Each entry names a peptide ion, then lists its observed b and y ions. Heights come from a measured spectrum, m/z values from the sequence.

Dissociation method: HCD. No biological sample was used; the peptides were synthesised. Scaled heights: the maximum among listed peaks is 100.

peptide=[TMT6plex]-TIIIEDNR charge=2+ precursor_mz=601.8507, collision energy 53
175.119 (61) y1
289.162 (100) y2
331.218 (89) b1
404.189 (5) y3
444.302 (70) b2
533.231 (2) y4
557.386 (30) b3
646.315 (2) y5
670.470 (2) b4
759.400 (1) y6

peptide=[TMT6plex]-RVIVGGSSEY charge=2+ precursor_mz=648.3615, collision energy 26
182.081 (11) y1
311.124 (2) y2
377.760 (2) b5²⁺
386.271 (3) b1
398.156 (3) y3
449.787 (6) b7²⁺
493.303 (12) b8²⁺
557.825 (100) b9²⁺
598.424 (6) b3
599.231 (3) y6
697.492 (10) b4
698.299 (4) y7
754.514 (3) b5
811.535 (5) b6
898.567 (8) b7
985.599 (10) b8
1114.642 (15) b9

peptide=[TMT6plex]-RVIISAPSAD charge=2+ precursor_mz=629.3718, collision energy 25
134.045 (3) y1
205.082 (6) y2
292.114 (3) y3
386.271 (4) b1
389.167 (70) y4
399.774 (3) b5²⁺
435.292 (24) b6²⁺
460.204 (7) y5
483.819 (18) b7²⁺
527.335 (45) b8²⁺
547.236 (5) y6
562.853 (100) b9²⁺
598.424 (6) b3
660.320 (2) y7
711.508 (9) b4
798.540 (6) b5
869.577 (45) b6
1053.662 (4) b8

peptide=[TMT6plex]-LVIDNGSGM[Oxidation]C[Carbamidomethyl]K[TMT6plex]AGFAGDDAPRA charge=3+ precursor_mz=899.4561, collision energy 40
246.156 (2) y2
343.209 (31) y3
343.254 (59) b1
414.246 (100) y4
442.323 (42) b2
529.273 (38) y5
555.407 (15) b3
644.300 (2) y6
670.434 (32) b4
701.321 (6) y7
702.875 (7) y12²⁺
772.358 (7) y8
782.891 (4) y13²⁺
784.477 (6) b5
841.498 (4) b6
919.427 (2) y9
928.530 (5) b7
976.448 (10) y10
985.552 (4) b8
1047.485 (9) y11

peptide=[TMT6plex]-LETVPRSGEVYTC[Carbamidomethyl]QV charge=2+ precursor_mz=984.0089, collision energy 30
343.254 (48) b1
406.175 (25) y3
472.297 (59) b2
507.223 (7) y4
573.345 (34) b3
599.835 (28) b9²⁺
649.369 (19) b10²⁺
672.413 (69) b4
730.901 (23) b11²⁺
781.425 (27) b12²⁺
861.440 (54) b13²⁺
925.469 (100) b14²⁺
1198.663 (11) b9
1295.605 (48) y11
1297.731 (13) b10
1394.673 (12) y12
1460.795 (13) b11
1495.721 (25) y13
1561.842 (15) b12
1624.764 (22) y14

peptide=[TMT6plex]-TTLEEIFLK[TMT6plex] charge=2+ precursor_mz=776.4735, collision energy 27
331.218 (34) b1
376.276 (100) y1
432.266 (29) b2
489.360 (35) y2
545.350 (31) b3
636.428 (54) y3
674.392 (54) b4
749.512 (43) y4
803.435 (67) b5
878.555 (46) y5
916.519 (53) b6
1007.597 (36) y6
1063.587 (20) b7
1176.671 (33) b8
1221.729 (30) y8

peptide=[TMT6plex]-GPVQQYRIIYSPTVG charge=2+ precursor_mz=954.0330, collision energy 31
287.192 (67) b1
373.208 (100) y4
483.313 (33) b3
529.801 (33) b7²⁺
611.371 (33) b4
642.885 (33) b9²⁺
724.417 (67) b10²⁺
767.933 (100) b11²⁺
866.983 (100) b13²⁺
916.517 (100) b14²⁺

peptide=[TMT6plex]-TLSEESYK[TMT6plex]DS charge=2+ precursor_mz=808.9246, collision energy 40
331.218 (100) b1
444.302 (35) b2
531.334 (28) b3
578.335 (39) y3
660.377 (38) b4
741.398 (29) y4
756.403 (37) b9²⁺
789.419 (43) b5
828.430 (27) y5
876.451 (34) b6
957.473 (24) y6
1039.515 (12) b7
1173.547 (23) y8

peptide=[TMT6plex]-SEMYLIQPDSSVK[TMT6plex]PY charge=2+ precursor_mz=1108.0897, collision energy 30
279.134 (7) y2
317.202 (11) b1
446.245 (35) b2
577.285 (44) b3
636.392 (37) y3
735.460 (8) y4
740.349 (70) b4
822.492 (7) y5
853.433 (87) b5
909.524 (32) y6
966.517 (71) b6
969.026 (100) b13²⁺
1017.553 (2) b14²⁺
1024.551 (3) y7
1094.575 (60) b7
1121.604 (60) y8
1249.663 (16) y9
1306.655 (7) b9
1362.747 (7) y10
1475.831 (3) y11
1480.719 (1) b11
1579.787 (1) b12

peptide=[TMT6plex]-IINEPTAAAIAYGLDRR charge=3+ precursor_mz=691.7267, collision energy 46
166.114 (34) y2²⁺
175.119 (63) y1
308.680 (1) y5²⁺
331.220 (19) y2
343.254 (54) b1
390.212 (2) y6²⁺
425.730 (3) y7²⁺
456.338 (39) b2
482.272 (2) y8²⁺
570.381 (59) b3
616.353 (1) y5
687.878 (2) y13²⁺
699.424 (100) b4
796.477 (3) b5
850.453 (2) y7
897.524 (8) b6
968.561 (7) b7
1039.599 (5) b8
1110.636 (3) b9

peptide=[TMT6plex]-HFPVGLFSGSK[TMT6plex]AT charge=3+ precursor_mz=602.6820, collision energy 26
120.066 (2) y1
191.103 (3) y2
257.652 (2) b2²⁺
306.179 (9) b3²⁺
346.711 (3) y5²⁺
355.713 (19) b4²⁺
367.229 (6) b1
384.224 (69) b5²⁺
390.227 (14) y6²⁺
440.766 (100) b6²⁺
463.761 (17) y7²⁺
514.298 (67) b2
520.303 (2) y8²⁺
548.361 (11) y3
548.814 (30) y9²⁺
557.816 (32) b8²⁺
586.327 (9) b9²⁺
629.843 (7) b10²⁺
635.393 (16) y4
646.874 (2) y11²⁺
692.414 (49) y5
710.419 (10) b4
767.440 (24) b5
779.446 (59) y6
808.472 (4) b11²⁺
880.524 (31) b6
926.514 (21) y7
1027.593 (7) b7
1039.599 (2) y8
1096.620 (6) y9